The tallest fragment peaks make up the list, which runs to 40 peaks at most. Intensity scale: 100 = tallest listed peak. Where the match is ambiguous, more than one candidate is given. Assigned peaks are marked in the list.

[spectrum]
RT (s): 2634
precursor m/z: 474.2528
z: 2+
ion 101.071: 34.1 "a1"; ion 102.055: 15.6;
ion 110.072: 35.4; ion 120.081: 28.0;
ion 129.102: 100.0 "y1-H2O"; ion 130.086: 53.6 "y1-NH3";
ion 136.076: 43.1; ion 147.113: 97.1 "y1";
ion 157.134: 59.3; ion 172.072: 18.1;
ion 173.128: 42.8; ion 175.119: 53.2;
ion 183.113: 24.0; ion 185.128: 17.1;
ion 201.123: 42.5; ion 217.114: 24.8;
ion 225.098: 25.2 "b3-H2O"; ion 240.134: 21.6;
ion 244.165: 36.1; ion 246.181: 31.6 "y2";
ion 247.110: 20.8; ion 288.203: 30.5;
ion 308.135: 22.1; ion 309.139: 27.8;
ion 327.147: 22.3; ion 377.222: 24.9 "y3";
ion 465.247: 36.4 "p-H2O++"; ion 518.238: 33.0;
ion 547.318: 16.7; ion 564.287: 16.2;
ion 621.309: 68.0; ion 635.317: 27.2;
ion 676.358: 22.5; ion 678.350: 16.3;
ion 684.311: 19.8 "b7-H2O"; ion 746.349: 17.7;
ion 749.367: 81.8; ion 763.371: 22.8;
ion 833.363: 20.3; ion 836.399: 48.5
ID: QGGNTLMVK [probable]
Formula: C39H70N12O13S
Precursor mass error: +0.5 ppm
Share of listed intensity explained: 30%
Bonds covered: 3 of 8
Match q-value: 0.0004
Source protein: SH3 and multiple ankyrin repeat domains protein 1 (SHANK1, Q9Y566)
Position in protein: 744-752
Precursor neutral mass: 946.491 Da
Further peaks fit a co-eluting peptide: LSGAGGAGGFR, charge 2, m/z 475.25; its peaks: y1 175.119, b2 201.123, y6 564.287, y7 621.309, y9 749.367, y10 836.399

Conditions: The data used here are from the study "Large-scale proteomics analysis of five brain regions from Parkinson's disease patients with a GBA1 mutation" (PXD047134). The sample comes from Homo sapiens. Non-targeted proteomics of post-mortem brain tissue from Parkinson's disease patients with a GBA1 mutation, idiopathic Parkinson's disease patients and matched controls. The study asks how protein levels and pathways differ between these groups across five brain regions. The sample: material: brain tissue; clinical group: idiopathic Parkinson's disease. The digesting enzyme was trypsin. Note that the data were acquired on Q Exactive HF with HCD fragmentation.